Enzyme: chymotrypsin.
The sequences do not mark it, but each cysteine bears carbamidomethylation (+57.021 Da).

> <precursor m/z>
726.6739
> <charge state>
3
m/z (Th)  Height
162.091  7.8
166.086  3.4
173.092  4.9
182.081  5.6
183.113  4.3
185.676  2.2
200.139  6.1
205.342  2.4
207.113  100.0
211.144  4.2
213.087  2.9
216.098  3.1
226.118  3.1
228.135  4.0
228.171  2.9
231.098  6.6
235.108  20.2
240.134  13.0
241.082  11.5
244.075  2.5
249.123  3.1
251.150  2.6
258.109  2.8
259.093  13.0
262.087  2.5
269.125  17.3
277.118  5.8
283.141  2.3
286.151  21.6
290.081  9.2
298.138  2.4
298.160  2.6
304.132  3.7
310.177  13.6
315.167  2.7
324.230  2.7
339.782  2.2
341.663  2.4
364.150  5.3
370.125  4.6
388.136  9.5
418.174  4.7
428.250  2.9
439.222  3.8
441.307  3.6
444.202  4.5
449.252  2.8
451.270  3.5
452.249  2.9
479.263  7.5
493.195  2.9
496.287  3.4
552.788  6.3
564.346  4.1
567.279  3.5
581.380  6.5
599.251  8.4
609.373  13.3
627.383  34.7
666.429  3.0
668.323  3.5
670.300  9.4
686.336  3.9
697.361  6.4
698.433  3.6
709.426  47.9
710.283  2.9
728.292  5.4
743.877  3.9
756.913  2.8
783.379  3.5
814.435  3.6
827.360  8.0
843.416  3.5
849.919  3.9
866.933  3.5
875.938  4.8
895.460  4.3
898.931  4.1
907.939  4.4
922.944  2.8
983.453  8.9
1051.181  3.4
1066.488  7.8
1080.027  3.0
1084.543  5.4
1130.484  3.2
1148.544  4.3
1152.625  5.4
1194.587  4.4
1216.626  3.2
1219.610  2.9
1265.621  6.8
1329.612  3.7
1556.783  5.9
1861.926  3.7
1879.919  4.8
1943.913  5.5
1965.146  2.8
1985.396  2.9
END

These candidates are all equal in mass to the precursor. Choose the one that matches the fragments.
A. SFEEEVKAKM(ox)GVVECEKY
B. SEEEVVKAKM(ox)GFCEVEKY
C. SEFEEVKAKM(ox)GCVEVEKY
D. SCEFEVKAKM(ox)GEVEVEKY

Chosen: A (SFEEEVKAKM(ox)GVVECEKY).

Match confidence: very high
Identified fragments: a2 (207.113), b2 (235.108), y2 (310.177), internal-EEE (388.136), y8 (983.453), y4 (599.251), y6 (827.360), y9-64 (1066.488), y11-64 (1265.621), y13 (1556.783), y1 (182.081), y16 (1943.913), y5 (728.292), b3 (364.150), y16-64 (1879.919), y15-64(2+) (875.938), internal-CEK (418.174), internal-EEE-18 (370.125), y10-64 (1194.587), y15(2+) (907.939), y15-18(2+) (898.931), y3 (439.222), internal-M(ox)GV (304.132), y11 (1329.612), y14(2+) (843.416), y9 (1130.484), y5-18 (710.283), b4 (493.195), internal-EVKA (428.250)